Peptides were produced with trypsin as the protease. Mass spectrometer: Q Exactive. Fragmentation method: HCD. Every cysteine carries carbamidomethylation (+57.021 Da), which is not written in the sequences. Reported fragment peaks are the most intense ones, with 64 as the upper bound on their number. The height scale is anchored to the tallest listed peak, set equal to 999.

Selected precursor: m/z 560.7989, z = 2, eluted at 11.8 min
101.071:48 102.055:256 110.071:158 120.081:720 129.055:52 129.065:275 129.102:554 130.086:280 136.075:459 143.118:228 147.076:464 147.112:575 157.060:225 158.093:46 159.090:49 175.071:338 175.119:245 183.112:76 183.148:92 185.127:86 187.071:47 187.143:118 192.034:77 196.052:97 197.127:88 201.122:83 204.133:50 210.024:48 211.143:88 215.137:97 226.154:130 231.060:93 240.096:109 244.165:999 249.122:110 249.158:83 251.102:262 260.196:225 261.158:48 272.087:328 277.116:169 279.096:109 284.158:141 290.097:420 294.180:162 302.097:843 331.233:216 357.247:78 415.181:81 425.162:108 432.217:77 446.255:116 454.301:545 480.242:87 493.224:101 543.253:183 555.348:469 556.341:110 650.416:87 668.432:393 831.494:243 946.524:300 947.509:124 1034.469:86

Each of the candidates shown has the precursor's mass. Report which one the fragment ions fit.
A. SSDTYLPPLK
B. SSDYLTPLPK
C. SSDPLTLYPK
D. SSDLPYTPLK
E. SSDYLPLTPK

Option B.

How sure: very strong, 99%
Interpreted peaks: 147.11 -> y1, 244.17 -> y2, 357.25 -> y3, 454.30 -> y4, 555.35 -> y5, 668.43 -> y6, 831.49 -> y7, 946.52 -> y8, 175.07 -> b2, 290.10 -> b3, 129.10 -> y1-H2O, 130.09 -> y1-NH3, 226.15 -> y2-H2O, 650.42 -> y6-H2O, 157.06 -> b2-H2O, 272.09 -> b3-H2O, 147.08 -> a2, 183.15 -> int(PL-CO), 187.14 -> int(LT-CO), 197.13 -> int(LT-H2O), 211.14 -> int(PL), 215.14 -> int(LT), 251.10 -> int(DY-CO), 279.10 -> int(DY), 493.22 -> int(DYLT), 136.08 -> imm. Y